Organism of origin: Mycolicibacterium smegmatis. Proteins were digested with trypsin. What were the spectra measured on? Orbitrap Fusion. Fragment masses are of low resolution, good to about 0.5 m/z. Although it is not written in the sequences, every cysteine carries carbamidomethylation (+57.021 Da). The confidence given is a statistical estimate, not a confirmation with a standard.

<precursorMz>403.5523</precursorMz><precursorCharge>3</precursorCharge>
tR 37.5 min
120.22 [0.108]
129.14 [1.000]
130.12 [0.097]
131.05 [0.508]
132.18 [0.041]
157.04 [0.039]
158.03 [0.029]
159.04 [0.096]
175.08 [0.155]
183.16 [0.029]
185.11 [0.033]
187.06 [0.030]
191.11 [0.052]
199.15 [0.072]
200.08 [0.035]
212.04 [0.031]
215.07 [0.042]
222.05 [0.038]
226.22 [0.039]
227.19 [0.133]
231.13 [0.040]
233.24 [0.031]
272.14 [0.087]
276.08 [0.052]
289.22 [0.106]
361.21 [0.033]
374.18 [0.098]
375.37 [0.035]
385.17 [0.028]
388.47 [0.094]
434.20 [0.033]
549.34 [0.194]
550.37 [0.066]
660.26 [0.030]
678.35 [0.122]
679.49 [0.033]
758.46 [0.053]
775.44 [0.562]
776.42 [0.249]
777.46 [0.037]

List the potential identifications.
{"SAFKPEFINR": "99%"}

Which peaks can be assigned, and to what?
120.22 F immonium | 131.05 a2 | 159.04 b2 | 175.08 y1 | 272.14 y2-NH3 | 289.22 y2 | 388.47 y6^2 | 434.20 b4 | 549.34 y4 | 550.37 y4 13C | 660.26 b6 | 678.35 y5 | 679.49 y5 13C | 775.44 y6 | 776.42 y6 13C

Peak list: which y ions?
y1, y2, y4, y5 and y6.

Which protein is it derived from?
Chaperone protein ClpB (clpB, I7G296), residues 737 to 746.